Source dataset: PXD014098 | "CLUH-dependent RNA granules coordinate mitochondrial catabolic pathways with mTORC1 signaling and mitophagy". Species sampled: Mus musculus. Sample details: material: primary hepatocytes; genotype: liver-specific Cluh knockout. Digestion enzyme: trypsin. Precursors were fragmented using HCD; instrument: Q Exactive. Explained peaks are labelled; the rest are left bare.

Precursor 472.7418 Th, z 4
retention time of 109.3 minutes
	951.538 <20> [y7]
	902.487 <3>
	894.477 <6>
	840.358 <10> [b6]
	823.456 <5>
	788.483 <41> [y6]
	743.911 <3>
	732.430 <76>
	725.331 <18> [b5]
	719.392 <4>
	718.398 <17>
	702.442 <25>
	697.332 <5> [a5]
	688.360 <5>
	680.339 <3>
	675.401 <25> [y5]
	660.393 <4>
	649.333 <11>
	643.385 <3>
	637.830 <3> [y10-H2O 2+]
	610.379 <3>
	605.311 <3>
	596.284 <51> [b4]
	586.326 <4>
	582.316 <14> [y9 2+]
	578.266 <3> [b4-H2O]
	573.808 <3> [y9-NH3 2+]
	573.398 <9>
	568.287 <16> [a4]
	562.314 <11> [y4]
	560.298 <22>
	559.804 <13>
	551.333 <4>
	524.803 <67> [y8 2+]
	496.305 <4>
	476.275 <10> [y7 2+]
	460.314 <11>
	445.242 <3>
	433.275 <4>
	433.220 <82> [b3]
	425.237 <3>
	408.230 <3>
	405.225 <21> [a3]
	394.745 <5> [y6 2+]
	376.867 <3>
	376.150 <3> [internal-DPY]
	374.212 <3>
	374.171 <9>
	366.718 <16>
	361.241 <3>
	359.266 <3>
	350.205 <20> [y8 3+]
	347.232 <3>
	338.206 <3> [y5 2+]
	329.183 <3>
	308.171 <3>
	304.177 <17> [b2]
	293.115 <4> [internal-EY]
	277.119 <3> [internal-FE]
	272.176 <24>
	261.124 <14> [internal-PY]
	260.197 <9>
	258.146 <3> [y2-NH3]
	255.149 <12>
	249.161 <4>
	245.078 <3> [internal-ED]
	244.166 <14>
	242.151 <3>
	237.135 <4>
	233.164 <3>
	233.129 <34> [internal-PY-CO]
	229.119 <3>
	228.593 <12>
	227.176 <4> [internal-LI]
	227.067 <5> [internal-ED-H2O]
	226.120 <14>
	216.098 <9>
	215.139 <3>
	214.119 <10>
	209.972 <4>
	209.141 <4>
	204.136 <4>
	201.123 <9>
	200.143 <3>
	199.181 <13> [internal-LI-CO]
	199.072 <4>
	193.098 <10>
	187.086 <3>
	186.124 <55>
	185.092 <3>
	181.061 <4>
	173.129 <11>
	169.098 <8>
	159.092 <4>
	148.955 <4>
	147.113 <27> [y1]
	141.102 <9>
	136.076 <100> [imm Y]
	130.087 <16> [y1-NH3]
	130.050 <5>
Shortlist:
1. RFEYEDPYLIRMQK (99%)
Calculated monoisotopic mass: 1886.9349 Da; Bond coverage: 10 of 13; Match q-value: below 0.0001; From protein: Cytochrome P450 2D10 (Cyp2d10, P24456); Residues: 197-210; Species: Mus musculus; Neutral mass: 1886.938 Da; Stretches of unproven order: R1-F2, R11-Q13